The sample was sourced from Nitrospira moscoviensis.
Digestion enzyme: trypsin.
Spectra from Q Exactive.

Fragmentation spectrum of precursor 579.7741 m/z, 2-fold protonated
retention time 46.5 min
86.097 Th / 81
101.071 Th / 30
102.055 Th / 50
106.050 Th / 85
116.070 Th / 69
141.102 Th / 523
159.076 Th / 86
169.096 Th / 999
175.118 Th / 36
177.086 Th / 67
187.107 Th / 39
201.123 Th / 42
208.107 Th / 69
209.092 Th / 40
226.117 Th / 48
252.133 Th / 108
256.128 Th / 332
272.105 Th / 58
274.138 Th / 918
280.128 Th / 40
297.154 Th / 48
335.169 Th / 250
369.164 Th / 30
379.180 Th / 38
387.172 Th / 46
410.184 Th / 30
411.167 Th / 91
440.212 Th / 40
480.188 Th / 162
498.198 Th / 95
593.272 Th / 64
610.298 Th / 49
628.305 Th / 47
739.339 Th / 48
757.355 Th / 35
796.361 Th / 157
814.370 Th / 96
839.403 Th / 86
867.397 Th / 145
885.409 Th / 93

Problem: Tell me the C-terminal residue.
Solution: It is serine (S).

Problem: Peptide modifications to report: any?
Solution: None to report.

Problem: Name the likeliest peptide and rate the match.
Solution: QPAMSLEGAPAS (99%)

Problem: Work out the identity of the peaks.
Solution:
- 169.10: internal-PA
- 274.14: y3
- 141.10: internal-PA-CO
- 256.13: y3-H2O
- 796.36: b8-H2O
- 867.40: b9-H2O
- 814.37: b8
- 498.20: b5-NH3
- 885.41: b9
- 411.17: b4-NH3
- 159.08: y2-H2O
- 106.05: y1
- 86.10: imm L/I
- 208.11: b2-H2O
- 177.09: y2
- 102.06: imm E
- 610.30: b6-H2O
- 226.12: b2
- 297.15: b3
- 739.34: b7-H2O
- 628.31: b6
- 201.12: internal-SL
- 209.09: b2-NH3
- 280.13: b3-NH3
- 757.36: b7
- 410.18: b4-H2O
- 101.07: a1